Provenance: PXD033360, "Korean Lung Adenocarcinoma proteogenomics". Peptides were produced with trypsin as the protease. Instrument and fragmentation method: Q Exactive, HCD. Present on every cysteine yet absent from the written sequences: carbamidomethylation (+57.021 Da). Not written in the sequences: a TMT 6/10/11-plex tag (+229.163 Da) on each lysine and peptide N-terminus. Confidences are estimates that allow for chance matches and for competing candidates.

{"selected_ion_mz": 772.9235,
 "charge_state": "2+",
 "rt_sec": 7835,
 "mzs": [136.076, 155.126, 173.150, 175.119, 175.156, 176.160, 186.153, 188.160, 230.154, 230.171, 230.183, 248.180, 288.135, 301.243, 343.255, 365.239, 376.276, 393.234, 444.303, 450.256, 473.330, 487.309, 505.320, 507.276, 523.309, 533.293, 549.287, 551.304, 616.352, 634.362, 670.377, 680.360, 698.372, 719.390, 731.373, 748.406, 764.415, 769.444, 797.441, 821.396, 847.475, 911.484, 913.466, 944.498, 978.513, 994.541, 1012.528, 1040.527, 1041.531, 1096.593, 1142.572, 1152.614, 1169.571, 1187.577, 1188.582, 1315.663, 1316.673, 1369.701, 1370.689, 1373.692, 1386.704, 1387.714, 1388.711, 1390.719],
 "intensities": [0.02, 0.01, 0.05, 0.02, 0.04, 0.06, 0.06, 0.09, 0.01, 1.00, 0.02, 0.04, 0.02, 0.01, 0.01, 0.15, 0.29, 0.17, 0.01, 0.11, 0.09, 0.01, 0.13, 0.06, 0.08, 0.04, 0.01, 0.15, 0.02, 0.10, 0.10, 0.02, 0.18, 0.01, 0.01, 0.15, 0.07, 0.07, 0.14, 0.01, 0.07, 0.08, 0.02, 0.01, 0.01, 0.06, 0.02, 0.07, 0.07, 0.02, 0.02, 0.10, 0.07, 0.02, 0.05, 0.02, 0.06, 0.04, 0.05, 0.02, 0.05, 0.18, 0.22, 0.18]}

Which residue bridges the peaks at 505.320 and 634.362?
The step is 129.042; glutamate (E) has residue mass 129.043 and matches it.

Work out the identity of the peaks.
376.276	y1 +K
505.320	y2 +E
634.362	y3 +E
748.406	y4 +N
847.475	y5 +V
994.541	y6 +F
1152.614	y8 +GT
393.234	b1 +Y
450.256	b2 +G
551.304	b3 +T
698.372	b4 +F
797.441	b5 +V
911.484	b6 +N
1040.527	b7 +E
1169.571	b8 +E
487.309	y2-H2O
616.352	y3-H2O
731.373	y4-NH3
533.293	b3-H2O
680.360	b4-H2O
365.239	a1
523.309	a3
670.377	a4
769.444	a5
1012.528	a7
764.415	parent-NH3^2
136.076	immonium Y
230.171	whole tag
1041.531	b7 13C

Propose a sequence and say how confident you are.
YGTFVNEEK - 0.99